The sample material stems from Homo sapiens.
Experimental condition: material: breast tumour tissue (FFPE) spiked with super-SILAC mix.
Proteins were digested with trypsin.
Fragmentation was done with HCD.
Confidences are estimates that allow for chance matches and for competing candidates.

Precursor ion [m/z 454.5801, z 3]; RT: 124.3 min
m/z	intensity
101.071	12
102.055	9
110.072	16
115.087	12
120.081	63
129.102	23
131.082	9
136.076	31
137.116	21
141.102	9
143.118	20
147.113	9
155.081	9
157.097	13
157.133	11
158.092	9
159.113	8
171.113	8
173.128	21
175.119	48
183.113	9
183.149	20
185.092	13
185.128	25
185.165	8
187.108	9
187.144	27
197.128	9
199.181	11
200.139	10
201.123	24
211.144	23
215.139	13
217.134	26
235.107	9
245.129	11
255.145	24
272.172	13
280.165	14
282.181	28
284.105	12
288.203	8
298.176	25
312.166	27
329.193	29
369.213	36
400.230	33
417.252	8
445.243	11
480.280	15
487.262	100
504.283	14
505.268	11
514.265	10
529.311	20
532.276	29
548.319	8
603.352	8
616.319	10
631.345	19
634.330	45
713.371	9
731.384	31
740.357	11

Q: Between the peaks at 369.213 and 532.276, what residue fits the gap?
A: The match is tyrosine (Y): gap 163.063, residue mass 163.063.

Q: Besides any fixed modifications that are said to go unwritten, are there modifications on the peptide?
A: Nope.

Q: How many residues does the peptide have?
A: Residue count: 13.

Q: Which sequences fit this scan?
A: SPLAYVPFSAGPR
ID confidence: 99%

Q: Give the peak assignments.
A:
- immonium F, 120.081
- immonium Y, 136.076
- internal-GP, 155.081
- a2, 157.097
- internal-LA-CO, 157.133
- y1-NH3, 158.092
- y1, 175.119
- internal-PL-CO, 183.149
- b2, 185.092
- internal-LA, 185.128
- internal-VP, 197.128
- internal-PL, 211.144
- internal-PF-CO, 217.134
- internal-AY, 235.107
- internal-PF, 245.129
- y2-NH3, 255.145
- y2, 272.172
- b3-H2O, 280.165
- internal-PLA, 282.181
- b3, 298.176
- y3-NH3, 312.166
- y3, 329.193
- b4, 369.213
- y4, 400.230
- internal-PLAY, 445.243
- y5, 487.262
- a5, 504.283
- b5-H2O, 514.265
- b5, 532.276
- a6, 603.352
- y6-H2O, 616.319
- b6, 631.345
- y6, 634.330
- y7-H2O, 713.371
- y7, 731.384

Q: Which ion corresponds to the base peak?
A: m/z 487.262 is assigned as y5, that is, the last 5 residues (SAGPR), charge 1+.

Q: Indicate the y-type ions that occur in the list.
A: y1, y2, y3, y4, y5, y6 and y7.

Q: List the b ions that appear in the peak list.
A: b2, b3, b4, b5 and b6.

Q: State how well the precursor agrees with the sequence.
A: +3.3 ppm, based on a calculated m/z of 454.5786.